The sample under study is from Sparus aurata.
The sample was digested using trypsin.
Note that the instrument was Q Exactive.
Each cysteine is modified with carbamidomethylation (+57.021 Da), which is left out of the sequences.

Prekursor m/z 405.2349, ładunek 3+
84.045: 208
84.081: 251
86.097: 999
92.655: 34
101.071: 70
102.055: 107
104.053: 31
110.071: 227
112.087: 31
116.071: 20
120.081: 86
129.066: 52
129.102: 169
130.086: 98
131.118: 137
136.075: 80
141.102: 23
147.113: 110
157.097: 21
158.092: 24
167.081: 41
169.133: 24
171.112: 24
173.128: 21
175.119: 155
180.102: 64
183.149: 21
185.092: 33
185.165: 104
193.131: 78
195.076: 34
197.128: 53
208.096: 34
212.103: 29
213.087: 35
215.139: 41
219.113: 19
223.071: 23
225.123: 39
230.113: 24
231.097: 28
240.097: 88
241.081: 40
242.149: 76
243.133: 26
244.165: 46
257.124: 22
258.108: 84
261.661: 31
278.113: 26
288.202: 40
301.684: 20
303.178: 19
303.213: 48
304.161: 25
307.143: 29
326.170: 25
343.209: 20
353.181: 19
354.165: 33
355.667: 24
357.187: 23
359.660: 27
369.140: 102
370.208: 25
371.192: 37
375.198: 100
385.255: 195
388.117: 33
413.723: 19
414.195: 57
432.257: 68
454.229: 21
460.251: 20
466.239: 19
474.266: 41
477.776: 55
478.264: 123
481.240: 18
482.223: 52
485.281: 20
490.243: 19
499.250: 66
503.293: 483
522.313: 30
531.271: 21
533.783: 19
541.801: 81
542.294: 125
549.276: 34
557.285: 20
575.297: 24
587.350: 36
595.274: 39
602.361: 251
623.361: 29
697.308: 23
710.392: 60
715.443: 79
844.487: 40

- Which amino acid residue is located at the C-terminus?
  It is lysine (K).

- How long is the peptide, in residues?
  10 residues in total.

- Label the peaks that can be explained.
  y1 +K 147.113; y2 +R 303.213; y3 +E 432.257; y4 +A 503.293; y5 +V 602.361; y5(2+) 301.684; y6 +L 715.443; y7 +E 844.487; b2 +LQ 242.149; b3 +Q 370.208; b4 +E 499.250; y1-H2O 129.102; y1-NH3 130.086; y4-H2O 485.281; y8-H2O(2+) 477.776; y8-NH3(2+) 478.264; y9-H2O(2+) 541.801; y9-NH3(2+) 542.294; b2-NH3 225.123; b3-NH3 353.181; b4-H2O 481.240; b4-NH3 482.223; internal-VA 171.112; internal-EL-CO 215.139; internal-QE-CO 230.113; internal-QE-H2O 240.097; internal-EL 243.133; internal-QQ 257.124; internal-QE 258.108; internal-AER 357.187; internal-QEL 371.192; imm. E-H2O 84.045; imm. K-NH3 84.081; imm. L/I 86.097; imm. Q 101.071; imm. E 102.055; imm. R-NH3 112.087

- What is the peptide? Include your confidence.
  LQQELVAERK
Assignment confidence: almost certain, 98%
Next best: none

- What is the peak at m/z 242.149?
  m/z 242.149 is labelled b2, which refers to the first 2 residues (LQ), charge 1+.

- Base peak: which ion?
  Assignment for m/z 86.097: imm. L/I, i.e. the immonium ion of leucine or isoleucine.

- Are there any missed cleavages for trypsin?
  The count is 1, after R9.

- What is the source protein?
  Tropomyosin 1 (TPM1, A0A671XSG1), residues 31 to 40.